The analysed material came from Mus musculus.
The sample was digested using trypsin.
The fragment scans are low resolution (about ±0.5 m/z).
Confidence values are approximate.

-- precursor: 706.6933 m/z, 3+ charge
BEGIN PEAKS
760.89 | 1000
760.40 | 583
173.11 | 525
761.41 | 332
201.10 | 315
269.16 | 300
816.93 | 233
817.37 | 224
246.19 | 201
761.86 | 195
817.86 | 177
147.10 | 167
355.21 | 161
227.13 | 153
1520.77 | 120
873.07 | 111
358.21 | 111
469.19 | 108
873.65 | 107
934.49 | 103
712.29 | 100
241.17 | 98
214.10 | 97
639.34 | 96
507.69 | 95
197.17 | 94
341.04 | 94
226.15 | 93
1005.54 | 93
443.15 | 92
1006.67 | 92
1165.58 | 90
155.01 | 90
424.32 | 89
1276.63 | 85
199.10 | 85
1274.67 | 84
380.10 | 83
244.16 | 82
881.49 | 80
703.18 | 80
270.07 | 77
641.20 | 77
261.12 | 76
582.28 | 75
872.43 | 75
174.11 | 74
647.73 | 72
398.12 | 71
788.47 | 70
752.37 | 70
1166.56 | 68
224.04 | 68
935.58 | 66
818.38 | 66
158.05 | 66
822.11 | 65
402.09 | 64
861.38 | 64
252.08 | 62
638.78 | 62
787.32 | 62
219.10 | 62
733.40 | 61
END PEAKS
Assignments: 147.10 is y1+, 246.19 is y2+, 934.49 is y8+, 1005.54 is y9+, 1165.58 is y10+, 712.29 is y12++, 760.40 is y13++, 816.93 is y14++, 201.10 is b2+, 358.21 is b3+, 1276.63 is y11-NH3+, 469.19 is b4-NH3+, 582.28 is b5-NH3+, 173.11 is a2+, 935.58 is y8+ isotope
Shortlist:
1. AER(+0.98)QLPEQC(+57.02)AFKEQGVVK (99%)
Chemical formula: C91H148N26O30S | Precursor mass error: +0.3 ppm | Bonds covered: 10 of 17 | Observed mass: 2117.058 Da